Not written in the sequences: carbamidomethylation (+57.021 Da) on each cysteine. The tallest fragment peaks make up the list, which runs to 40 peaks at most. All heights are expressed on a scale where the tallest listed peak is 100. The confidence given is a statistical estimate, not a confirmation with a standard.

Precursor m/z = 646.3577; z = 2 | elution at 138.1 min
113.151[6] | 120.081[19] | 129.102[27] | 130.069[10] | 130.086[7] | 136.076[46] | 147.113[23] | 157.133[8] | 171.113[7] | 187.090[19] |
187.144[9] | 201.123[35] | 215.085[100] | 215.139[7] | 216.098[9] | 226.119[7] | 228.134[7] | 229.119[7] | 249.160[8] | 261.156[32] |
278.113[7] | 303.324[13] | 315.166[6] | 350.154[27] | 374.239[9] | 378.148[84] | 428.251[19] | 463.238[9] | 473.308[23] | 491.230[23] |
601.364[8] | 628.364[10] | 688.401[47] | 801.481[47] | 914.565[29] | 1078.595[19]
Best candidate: (+26.02)-MGYILSQVINK
Probability correct: 90%
Mods: an acetaldehyde adduct on the N-terminus; Share of listed intensity explained: 84%; Bonds covered: 9 of 10; Source protein: D-3-phosphoglycerate dehydrogenase (serA, B9L9K8); Observed mass: 1290.701 Da
Fragment annotation: 147.113: y1 | 261.156: y2 | 374.239: y3 | 473.308: y4 | 601.364: y5 | 688.401: y6 | 801.481: y7 | 914.565: y8 | 215.085: b2 | 378.148: b3 | 491.230: b4 | 129.102: y1-H2O | 130.086: y1-NH3 | 130.069: a1 | 187.090: a2 | 350.154: a3 | 463.238: a4 | 201.123: int(LS) | 216.098: int(SQ) | 228.134: int(QV) | 315.166: int(SQV) | 428.251: int(LSQV) | 136.076: Y immonium

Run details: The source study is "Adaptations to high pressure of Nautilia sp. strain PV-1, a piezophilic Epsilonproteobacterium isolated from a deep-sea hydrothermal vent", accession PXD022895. Derived from Nautilia sp. PV-1. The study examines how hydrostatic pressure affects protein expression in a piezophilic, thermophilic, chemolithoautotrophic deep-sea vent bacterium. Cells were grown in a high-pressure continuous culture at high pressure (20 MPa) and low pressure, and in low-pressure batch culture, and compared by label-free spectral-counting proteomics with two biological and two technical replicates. Conditions of this sample: strain: PV-1; material: cells; genome: NZ_CP026530. The digest was prepared with trypsin. Note that the instrument was Q Exactive HF.